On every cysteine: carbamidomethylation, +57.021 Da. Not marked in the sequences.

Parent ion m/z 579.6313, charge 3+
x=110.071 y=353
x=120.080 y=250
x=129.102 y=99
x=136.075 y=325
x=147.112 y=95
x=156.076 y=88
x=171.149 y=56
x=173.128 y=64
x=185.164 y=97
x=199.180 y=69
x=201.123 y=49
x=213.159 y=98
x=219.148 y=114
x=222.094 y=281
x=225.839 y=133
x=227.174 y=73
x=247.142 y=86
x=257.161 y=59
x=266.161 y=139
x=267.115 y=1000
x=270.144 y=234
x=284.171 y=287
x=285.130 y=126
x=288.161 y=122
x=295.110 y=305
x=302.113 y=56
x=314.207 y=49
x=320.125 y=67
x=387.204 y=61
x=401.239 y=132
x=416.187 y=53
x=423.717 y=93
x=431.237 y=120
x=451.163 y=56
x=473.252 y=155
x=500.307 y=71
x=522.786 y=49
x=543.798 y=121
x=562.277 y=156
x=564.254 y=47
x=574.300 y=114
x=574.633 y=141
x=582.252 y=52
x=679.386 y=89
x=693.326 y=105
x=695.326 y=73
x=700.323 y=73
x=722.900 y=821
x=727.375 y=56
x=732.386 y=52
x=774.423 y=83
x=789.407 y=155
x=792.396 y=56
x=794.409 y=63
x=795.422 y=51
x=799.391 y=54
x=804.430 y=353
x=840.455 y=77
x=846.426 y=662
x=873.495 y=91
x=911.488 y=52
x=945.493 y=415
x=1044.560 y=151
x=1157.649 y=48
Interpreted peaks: {"147.112": "y1", "284.171": "y2", "431.237": "y3", "562.277": "y4", "732.386": "y6", "789.407": "y7", "846.426": "y8", "423.717": "y8^2+", "945.493": "y9", "473.252": "y9^2+", "1044.560": "y10", "522.786": "y10^2+", "1157.649": "y11", "679.386": "y13^2+", "795.422": "y15^2+", "693.326": "b6", "792.396": "b7", "129.102": "y1-H2O", "266.161": "y2-H2O", "270.144": "internal-S[-18.0106]SI", "302.113": "internal-YS[-18.0106]S-H2O", "314.207": "internal-SIL", "320.125": "internal-YS[-18.0106]S", "110.071": "imm H", "120.080": "imm F", "136.075": "imm Y"}
Proposed sequence: M[+15.9949]YS[-18.0106]SILVVGGGLMFHK - weak

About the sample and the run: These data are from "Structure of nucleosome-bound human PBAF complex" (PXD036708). The sample was taken from Homo sapiens. Sample conditions: strain: Expi293F; material: purified recombinant PBAF complex bound to acetylated nucleosome; treatment: DSS cross-linking with ADP-BeF3. The sample was digested using trypsin. The peptide ions were fragmented by HCD; the mass spectrometer was Q Exactive.